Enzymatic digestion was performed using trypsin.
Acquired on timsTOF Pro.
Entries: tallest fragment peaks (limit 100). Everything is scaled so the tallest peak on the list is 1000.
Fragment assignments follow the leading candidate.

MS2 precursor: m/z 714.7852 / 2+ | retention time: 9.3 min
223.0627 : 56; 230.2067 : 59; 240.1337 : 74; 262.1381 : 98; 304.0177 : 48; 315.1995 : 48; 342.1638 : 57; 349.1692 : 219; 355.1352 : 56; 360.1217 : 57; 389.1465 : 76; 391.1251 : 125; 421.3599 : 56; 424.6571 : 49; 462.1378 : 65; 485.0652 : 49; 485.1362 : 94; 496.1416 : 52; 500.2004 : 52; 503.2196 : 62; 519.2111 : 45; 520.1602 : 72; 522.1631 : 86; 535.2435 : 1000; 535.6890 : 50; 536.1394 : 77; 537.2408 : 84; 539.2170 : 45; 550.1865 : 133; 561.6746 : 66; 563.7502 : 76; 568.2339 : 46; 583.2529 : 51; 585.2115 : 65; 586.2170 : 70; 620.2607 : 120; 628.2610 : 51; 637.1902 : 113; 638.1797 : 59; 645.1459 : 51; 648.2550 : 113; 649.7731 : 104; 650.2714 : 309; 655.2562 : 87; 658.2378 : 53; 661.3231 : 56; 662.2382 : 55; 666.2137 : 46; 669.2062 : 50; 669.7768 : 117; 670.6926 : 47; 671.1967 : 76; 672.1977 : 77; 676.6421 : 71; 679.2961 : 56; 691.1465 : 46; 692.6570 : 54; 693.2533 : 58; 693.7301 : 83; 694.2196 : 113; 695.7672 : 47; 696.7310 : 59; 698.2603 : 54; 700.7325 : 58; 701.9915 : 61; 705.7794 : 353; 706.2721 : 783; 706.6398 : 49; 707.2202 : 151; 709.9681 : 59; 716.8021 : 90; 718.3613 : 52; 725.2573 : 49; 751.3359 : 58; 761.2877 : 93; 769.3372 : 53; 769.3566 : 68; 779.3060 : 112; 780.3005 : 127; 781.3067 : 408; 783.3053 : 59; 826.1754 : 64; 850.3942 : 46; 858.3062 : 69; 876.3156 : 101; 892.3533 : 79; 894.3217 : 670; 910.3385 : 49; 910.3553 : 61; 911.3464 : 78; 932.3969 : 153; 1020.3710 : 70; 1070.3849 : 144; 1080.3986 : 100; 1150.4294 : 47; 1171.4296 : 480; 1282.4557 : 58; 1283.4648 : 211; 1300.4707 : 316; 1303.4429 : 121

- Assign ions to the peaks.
  262.1381 is y2 +DK, 349.1692 is y3 +S, 535.2435 is y4 +W, 650.2714 is y5 +D, 781.3067 is y6 +M, 910.3553 is y7 +E, 1070.3849 is y8 +C(+57.02), 535.6890 is y8^2, 1171.4296 is y9 +T, 586.2170 is y9^2, 1300.4707 is y10 +E, 519.2111 is b4, 648.2550 is b5 +E, 779.3060 is b6 +M, 894.3217 is b7 +D, 1080.3986 is b8 +W, 1282.4557 is b10 +SD, 892.3533 is y7-H2O, 1283.4648 is y10-NH3, 240.1337 is b2-H2O, 342.1638 is b3-NH3, 761.2877 is b6-H2O, 876.3156 is b7-H2O, 1150.4294 is b9-NH3, 620.2607 is a5, 705.7794 is precursor-H2O^2, 706.2721 is precursor-NH3^2, 391.1251 is int. ETC(+57.02), 522.1631 is int. TC(+57.02)EM, 536.1394 is int. C(+57.02)EMD

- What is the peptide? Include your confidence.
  {"KETC(+57.02)EMDWSDK": "high"}

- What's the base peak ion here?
  You are looking at y4 at m/z 535.2435, which corresponds to the last 4 residues (WSDK), charge 1+.